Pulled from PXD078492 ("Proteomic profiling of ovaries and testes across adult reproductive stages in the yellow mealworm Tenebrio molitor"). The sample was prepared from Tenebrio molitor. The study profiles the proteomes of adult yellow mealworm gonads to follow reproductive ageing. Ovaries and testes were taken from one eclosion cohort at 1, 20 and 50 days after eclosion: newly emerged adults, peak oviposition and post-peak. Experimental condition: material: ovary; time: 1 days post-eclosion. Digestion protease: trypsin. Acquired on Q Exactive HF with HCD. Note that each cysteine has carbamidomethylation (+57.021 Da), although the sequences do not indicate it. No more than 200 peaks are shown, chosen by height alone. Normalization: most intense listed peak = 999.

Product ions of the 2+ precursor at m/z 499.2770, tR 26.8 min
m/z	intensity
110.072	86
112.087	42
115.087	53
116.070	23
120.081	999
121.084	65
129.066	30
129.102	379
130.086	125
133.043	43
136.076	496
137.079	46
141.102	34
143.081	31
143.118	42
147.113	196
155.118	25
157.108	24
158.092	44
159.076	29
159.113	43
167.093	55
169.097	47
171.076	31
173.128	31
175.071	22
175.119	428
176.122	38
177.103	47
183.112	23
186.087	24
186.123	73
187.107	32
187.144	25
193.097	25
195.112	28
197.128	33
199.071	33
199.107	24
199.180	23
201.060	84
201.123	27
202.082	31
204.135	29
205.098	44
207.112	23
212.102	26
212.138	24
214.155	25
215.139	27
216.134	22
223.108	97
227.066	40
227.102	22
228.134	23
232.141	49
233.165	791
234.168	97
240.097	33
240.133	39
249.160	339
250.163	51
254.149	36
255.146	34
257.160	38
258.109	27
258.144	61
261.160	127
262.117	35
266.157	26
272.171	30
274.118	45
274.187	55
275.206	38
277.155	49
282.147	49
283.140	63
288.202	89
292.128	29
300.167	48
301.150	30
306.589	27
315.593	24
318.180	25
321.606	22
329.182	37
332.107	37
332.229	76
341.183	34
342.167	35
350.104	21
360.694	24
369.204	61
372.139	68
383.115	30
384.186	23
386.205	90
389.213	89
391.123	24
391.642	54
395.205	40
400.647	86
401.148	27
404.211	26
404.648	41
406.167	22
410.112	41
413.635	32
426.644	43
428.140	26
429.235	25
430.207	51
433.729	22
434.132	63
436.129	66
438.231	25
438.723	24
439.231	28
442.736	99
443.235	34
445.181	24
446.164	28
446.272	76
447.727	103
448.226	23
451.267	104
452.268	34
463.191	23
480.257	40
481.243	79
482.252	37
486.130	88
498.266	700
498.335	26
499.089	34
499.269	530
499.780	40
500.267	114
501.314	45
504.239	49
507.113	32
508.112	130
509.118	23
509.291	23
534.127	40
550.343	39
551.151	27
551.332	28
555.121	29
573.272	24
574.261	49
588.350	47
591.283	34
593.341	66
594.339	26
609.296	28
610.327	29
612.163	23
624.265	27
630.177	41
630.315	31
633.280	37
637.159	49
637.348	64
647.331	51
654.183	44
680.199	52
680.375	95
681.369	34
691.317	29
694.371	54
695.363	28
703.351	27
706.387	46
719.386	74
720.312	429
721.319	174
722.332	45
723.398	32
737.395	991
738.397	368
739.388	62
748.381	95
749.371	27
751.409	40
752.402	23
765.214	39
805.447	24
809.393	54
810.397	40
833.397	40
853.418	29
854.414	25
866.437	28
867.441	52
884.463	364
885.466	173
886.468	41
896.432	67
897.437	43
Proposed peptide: LFGSFNGKK - 0.99
Modified residues: none
Molecular formula: C47H72N12O12
Calculated monoisotopic mass: 996.5393 Da
Error: +0.2 ppm
Explained intensity: 38%
Species: Tenebrio molitor
Measured neutral mass: 996.539 Da
Order taken from the database: none
Fragment annotation:
- immonium F, 120.081
- immonium F 13C, 121.084
- y1-H2O+, 129.102
- y1-NH3+, 130.086
- y1+, 147.113
- FG-CO internal, 177.103
- GK internal, 186.123
- FG internal, 205.098
- a2+, 233.165
- a2+ 13C, 234.168
- b2+, 261.160
- FN internal, 262.117
- FGS-H2O internal, 274.118
- y2+, 275.206
- FGS internal, 292.128
- NGK internal, 300.167
- b3+, 318.180
- y3+, 332.229
- y7++, 369.204
- y8-H2O++, 433.729
- y8++, 442.736
- y8++ 13C, 443.235
- y4+, 446.272
- y5+, 593.341
- y5+ 13C, 594.339
- y6+, 680.375
- y7-H2O+, 719.386
- y7+, 737.395
- y7+ 13C, 738.397
- y8-NH3+, 867.441
- y8+, 884.463
- y8+ 13C, 885.466
- y8+ 13C2, 886.468
Probable second peptide in the scan: YISEDVDR (2+), giving y1+ 175.119, b2+ 277.155, y3+ 389.213, y4+ 504.239, y6+ 720.312, y7+ 833.397